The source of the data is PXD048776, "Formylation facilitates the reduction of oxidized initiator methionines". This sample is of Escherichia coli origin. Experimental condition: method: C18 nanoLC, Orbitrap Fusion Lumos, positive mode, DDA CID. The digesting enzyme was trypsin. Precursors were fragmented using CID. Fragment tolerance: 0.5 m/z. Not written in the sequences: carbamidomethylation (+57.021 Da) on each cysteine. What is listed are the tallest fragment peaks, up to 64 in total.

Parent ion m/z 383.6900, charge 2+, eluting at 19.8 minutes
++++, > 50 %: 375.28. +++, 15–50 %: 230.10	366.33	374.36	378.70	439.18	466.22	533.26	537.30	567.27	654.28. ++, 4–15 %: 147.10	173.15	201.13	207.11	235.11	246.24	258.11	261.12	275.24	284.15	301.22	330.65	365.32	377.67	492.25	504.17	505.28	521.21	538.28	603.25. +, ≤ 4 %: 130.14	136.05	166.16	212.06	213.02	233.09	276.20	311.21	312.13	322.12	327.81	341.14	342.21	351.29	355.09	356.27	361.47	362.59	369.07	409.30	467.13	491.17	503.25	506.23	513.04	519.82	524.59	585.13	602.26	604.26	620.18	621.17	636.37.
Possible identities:
1. DNAGYVK (98%)
Molecular formula: C33H51N9O12
Theoretical neutral mass: 765.3657 Da
Precursor error: -0.4 ppm
Explained intensity: 25%
Protein's organism: Escherichia coli
Order taken from the database: D1-N2
Fragment ions: 136.05 (imm Y), 147.10 (y1+), 212.06 (b2-H2O+), 213.02 (b2-NH3+), 230.10 (b2+), 246.24 (y2+), 284.15 (b3-NH3+), 301.22 (b3+), 341.14 (b4-NH3+), 409.30 (y3+), 466.22 (y4+), 467.13 (y4+ M+1), 503.25 (b5-H2O+), 504.17 (b5-NH3+), 521.21 (b5+), 537.30 (y5+), 538.28 (y5+ M+1), 602.26 (b6-H2O+), 603.25 (b6-NH3+), 604.26 (b6-NH3+ M+1), 620.18 (b6+)